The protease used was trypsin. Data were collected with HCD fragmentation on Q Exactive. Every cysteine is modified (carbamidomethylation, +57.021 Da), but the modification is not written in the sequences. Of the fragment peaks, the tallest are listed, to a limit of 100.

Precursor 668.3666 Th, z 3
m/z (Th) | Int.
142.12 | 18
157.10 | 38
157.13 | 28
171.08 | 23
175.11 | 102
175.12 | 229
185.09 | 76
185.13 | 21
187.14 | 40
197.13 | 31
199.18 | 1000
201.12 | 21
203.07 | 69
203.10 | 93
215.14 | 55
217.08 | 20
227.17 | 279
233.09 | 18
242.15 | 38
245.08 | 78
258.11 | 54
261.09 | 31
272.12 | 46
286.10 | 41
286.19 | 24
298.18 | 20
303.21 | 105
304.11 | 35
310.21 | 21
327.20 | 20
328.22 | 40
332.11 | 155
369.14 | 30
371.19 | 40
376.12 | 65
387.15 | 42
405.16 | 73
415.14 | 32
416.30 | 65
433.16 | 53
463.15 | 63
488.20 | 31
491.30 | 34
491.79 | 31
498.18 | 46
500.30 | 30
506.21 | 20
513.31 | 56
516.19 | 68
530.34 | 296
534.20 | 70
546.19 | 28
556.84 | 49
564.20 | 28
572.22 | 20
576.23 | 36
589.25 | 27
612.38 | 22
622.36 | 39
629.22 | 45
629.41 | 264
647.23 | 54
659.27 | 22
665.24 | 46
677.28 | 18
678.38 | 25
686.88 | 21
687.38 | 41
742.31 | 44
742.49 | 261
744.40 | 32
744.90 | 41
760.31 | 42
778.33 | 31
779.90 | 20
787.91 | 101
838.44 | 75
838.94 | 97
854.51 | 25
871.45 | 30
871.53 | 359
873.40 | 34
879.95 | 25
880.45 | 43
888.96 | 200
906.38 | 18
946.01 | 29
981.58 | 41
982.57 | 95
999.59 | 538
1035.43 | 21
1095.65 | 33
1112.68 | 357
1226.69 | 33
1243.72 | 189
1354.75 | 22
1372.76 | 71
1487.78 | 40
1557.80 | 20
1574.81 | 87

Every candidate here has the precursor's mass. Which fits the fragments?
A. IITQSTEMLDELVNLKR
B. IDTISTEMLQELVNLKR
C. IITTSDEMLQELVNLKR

The answer is IITTSDEMLQELVNLKR, option C.

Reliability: 95%
Identified fragments:
m/z 175.12: y(1)
m/z 303.21: y(2)
m/z 416.30: y(3)
m/z 530.34: y(4)
m/z 629.41: y(5)
m/z 742.49: y(6)
m/z 871.53: y(7)
m/z 999.59: y(8)
m/z 500.30: y(8)²⁺
m/z 1112.68: y(9)
m/z 556.84: y(9)²⁺
m/z 1243.72: y(10)
m/z 622.36: y(10)²⁺
m/z 1372.76: y(11)
m/z 686.88: y(11)²⁺
m/z 1487.78: y(12)
m/z 744.40: y(12)²⁺
m/z 1574.81: y(13)
m/z 787.91: y(13)²⁺
m/z 838.44: y(14)²⁺
m/z 888.96: y(15)²⁺
m/z 227.17: b(2)
m/z 328.22: b(3)
m/z 286.19: y(2)-NH3
m/z 513.31: y(4)-NH3
m/z 612.38: y(5)-NH3
m/z 854.51: y(7)-NH3
m/z 981.58: y(8)-H2O
m/z 982.57: y(8)-NH3
m/z 491.30: y(8)-H2O²⁺
m/z 491.79: y(8)-NH3²⁺
m/z 1095.65: y(9)-NH3
m/z 1226.69: y(10)-NH3
m/z 1354.75: y(11)-H2O
m/z 1557.80: y(13)-NH3
m/z 879.95: y(15)-H2O²⁺
m/z 880.45: y(15)-NH3²⁺
m/z 310.21: b(3)-H2O
m/z 873.40: b(8)-H2O
m/z 199.18: a(2)
m/z 175.11: int. TT-CO
m/z 185.09: int. TT-H2O
m/z 187.14: int. IT-CO
m/z 197.13: int. IT-H2O
m/z 203.07: int. SD
m/z 203.10: int. TT
m/z 215.14: int. IT
m/z 217.08: int. DE-CO
m/z 233.09: int. EM-CO
m/z 242.15: int. LQ
m/z 245.08: int. DE
m/z 258.11: int. QE
m/z 261.09: int. EM
m/z 286.10: int. TSD-H2O
m/z 304.11: int. TSD
m/z 327.20: int. LVN
m/z 332.11: int. SDE
m/z 371.19: int. LQE
m/z 376.12: int. DEM
m/z 405.16: int. TTSD
m/z 433.16: int. TSDE
m/z 463.15: int. SDEM
m/z 744.90: y(12)²⁺ iso1
m/z 838.94: y(14)²⁺ iso1